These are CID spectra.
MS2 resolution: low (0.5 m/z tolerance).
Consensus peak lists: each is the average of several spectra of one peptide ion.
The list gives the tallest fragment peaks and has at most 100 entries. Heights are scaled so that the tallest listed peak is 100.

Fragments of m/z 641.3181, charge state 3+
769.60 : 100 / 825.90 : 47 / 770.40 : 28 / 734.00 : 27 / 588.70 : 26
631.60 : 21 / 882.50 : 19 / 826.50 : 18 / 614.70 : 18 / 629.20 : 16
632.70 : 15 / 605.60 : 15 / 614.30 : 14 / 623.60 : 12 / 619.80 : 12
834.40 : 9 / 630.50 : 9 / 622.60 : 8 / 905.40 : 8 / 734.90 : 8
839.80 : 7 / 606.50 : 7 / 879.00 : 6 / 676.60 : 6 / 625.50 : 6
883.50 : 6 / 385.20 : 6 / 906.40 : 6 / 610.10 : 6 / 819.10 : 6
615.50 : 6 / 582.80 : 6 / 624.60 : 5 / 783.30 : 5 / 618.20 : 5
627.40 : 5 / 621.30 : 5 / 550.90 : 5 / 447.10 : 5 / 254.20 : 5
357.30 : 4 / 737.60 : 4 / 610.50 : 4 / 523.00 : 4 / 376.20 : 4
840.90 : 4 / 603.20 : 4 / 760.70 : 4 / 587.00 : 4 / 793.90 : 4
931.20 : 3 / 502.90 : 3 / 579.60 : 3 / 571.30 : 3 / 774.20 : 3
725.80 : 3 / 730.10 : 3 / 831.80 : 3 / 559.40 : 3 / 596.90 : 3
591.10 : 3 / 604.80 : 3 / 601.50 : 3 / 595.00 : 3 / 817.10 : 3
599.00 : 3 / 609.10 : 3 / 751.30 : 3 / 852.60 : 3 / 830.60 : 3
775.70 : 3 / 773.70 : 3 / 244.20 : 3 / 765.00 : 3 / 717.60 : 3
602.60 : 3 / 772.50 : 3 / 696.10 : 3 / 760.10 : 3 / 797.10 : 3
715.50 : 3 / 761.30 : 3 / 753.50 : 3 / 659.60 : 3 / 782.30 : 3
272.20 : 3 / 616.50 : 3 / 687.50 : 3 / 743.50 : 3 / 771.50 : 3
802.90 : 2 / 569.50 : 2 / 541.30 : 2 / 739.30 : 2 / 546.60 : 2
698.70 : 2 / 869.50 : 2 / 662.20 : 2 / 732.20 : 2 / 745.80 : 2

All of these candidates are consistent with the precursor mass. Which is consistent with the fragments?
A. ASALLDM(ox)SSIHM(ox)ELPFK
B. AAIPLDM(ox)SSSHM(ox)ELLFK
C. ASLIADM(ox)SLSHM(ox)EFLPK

ASLIADM(ox)SLSHM(ox)EFLPK (C). b and y ions that find a matching peak: 6 for A, 0 for B and 15 for C.

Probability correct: 0.99
Annotated peaks: 272.20 -> b3 | 385.20 -> b4 | 571.30 -> b6 | 588.70 -> y15+++ | 734.00 -> y12++ | 769.60 -> y13++ | 825.90 -> y14++ | 882.50 -> y15++